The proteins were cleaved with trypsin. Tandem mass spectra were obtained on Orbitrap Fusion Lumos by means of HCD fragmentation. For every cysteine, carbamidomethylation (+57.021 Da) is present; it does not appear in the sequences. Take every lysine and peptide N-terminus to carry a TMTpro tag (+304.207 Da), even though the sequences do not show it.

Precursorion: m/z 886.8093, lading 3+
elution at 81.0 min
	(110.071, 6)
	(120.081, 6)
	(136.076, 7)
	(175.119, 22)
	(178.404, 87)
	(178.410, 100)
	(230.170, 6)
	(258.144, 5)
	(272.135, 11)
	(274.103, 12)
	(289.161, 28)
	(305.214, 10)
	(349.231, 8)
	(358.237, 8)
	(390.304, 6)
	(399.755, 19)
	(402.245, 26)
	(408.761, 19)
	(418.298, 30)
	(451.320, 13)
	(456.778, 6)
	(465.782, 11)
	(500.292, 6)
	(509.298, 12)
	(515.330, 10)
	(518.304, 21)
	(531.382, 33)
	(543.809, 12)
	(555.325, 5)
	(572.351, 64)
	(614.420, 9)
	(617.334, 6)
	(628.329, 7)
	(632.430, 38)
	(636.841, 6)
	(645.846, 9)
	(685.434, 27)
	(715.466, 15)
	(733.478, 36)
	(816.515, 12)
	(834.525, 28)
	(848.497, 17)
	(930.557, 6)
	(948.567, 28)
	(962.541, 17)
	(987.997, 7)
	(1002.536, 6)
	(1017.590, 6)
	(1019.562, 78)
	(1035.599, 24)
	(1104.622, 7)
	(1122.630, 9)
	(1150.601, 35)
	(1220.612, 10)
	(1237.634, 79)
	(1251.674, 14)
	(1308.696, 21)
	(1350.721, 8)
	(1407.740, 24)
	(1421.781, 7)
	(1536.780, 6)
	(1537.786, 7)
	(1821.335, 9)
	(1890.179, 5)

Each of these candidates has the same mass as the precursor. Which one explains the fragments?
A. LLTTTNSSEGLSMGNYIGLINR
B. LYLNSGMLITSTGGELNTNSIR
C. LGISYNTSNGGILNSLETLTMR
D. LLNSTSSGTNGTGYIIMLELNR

A, LLTTTNSSEGLSMGNYIGLINR. A count of matched b and y ions gives 25 for A, 2 for B, 3 for C and 5 for D.

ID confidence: 99%
Identified fragments: {"136.076": "Y immonium", "175.119": "y1+", "258.144": "int(GLS)", "272.135": "y2-NH3+", "274.103": "int(SEG)", "289.161": "y2+", "305.214": "intact tag", "390.304": "a1+", "402.245": "y3+", "418.298": "b1+", "515.330": "y4+", "531.382": "b2+", "555.325": "y5-NH3+", "572.351": "y5+", "614.420": "b3-H2O+", "632.430": "b3+", "685.434": "y6+", "715.466": "b4-H2O+", "733.478": "b4+", "816.515": "b5-H2O+", "834.525": "b5+", "848.497": "y7+", "930.557": "b6-H2O+", "948.567": "b6+", "962.541": "y8+", "1002.536": "y9-NH3+", "1017.590": "b7-H2O+", "1019.562": "y9+", "1035.599": "b7+", "1104.622": "b8-H2O+", "1122.630": "b8+", "1150.601": "y10+", "1220.612": "y11-NH3+", "1237.634": "y11+", "1251.674": "b9+", "1308.696": "b10+", "1350.721": "y12+", "1407.740": "y13+", "1421.781": "b11+", "1536.780": "y14+", "1537.786": "y14+ isotope"}